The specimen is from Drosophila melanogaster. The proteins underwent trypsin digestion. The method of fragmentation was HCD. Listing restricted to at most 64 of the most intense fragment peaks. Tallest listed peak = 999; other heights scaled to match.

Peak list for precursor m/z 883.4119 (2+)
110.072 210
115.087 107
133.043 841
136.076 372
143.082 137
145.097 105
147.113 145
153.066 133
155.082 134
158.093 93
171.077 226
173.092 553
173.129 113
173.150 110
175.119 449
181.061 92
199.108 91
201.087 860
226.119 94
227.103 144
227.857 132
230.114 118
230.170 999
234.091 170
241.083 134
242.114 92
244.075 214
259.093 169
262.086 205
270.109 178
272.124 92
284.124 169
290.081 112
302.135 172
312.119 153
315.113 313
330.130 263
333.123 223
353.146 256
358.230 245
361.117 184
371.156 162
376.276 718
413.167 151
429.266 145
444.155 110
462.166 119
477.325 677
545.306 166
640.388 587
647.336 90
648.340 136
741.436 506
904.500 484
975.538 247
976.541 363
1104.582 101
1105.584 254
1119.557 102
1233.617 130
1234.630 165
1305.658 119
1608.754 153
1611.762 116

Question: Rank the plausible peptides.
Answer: AEC(+57.02)TAEEAYTYTK(+229.16)
Reliability: near certain
Could also be: none close

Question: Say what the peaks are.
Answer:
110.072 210 ?
115.087 107 ?
133.043 841 imm. C(cam)
136.076 372 imm. Y
143.082 137 ?
145.097 105 ?
147.113 145 ?
153.066 133 ?
155.082 134 ?
158.093 93 ?
171.077 226 ?
173.092 553 a2
173.129 113 ?
173.150 110 ?
175.119 449 ?
181.061 92 ?
199.108 91 ?
201.087 860 b2
226.119 94 ?
227.103 144 ?
227.857 132 ?
230.114 118 ?
230.170 999 intact tag
234.091 170 ?
241.083 134 ?
242.114 92 ?
244.075 214 ?
259.093 169 ?
262.086 205 ?
270.109 178 ?
272.124 92 ?
284.124 169 int TAE-H2O
290.081 112 ?
302.135 172 int TAE
312.119 153 int AEE-H2O
315.113 313 ?
330.130 263 int AEE
333.123 223 a3
353.146 256 ?
358.230 245 ?
361.117 184 b3
371.156 162 ?
376.276 718 y1
413.167 151 ?
429.266 145 ?
444.155 110 b4-H2O
462.166 119 b4
477.325 677 y2
545.306 166 ?
640.388 587 y3
647.336 90 ?
648.340 136 ?
741.436 506 y4
904.500 484 y5
975.538 247 y6
976.541 363 ?
1104.582 101 y7
1105.584 254 ?
1119.557 102 ?
1233.617 130 y8
1234.630 165 y8 13C
1305.658 119 ?
1608.754 153 ?
1611.762 116 ?

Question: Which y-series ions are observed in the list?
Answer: y1, y2, y3, y4, y5, y6, y7 and y8.